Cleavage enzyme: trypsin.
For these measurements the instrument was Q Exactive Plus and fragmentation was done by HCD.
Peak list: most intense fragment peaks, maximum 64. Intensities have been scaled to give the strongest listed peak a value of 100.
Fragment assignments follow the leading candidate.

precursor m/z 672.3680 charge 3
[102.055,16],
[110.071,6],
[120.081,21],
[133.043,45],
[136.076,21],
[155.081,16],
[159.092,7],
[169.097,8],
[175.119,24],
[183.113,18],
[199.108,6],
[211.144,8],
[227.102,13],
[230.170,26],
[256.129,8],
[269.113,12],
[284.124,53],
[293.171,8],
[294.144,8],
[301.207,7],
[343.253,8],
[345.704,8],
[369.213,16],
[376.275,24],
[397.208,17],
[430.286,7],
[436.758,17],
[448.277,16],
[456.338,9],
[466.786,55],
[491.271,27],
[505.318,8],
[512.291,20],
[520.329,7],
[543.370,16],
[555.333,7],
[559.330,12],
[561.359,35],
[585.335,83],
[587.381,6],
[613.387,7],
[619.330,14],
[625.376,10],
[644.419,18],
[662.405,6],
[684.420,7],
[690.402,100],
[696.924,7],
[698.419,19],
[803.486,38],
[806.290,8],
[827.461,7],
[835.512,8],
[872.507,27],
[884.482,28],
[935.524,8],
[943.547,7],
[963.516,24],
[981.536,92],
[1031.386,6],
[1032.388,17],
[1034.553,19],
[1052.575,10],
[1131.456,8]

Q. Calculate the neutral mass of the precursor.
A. The m/z less the proton mass (1.00728), all multiplied by 3, is 2014.082 Da.

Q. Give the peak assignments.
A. 175.119 -> y1 | 585.335 -> y5 | 293.171 -> y5^2 | 698.419 -> y6 | 827.461 -> y7 | 884.482 -> y8 | 981.536 -> y9 | 491.271 -> y9^2 | 1052.575 -> y10 | 301.207 -> b1 | 448.277 -> b2 | 561.359 -> b3 | 690.402 -> b4 | 803.486 -> b5 | 963.516 -> b6 | 1034.553 -> b7 | 662.405 -> a4 | 935.524 -> a6 | 155.081 -> internal-PG | 169.097 -> internal-AP | 211.144 -> internal-IP | 284.124 -> internal-PGE | 397.208 -> internal-PGEI | 102.055 -> imm. E | 120.081 -> imm. F | 133.043 -> imm. C(cam) | 230.170 -> tag ion

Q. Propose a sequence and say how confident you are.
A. [TMT6plex]-AFLELC[Carbamidomethyl]APGEIPAIER
Chance of being right: 99%
Other possibilities: none close

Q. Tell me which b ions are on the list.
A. b1, b2, b3, b4, b5, b6 and b7.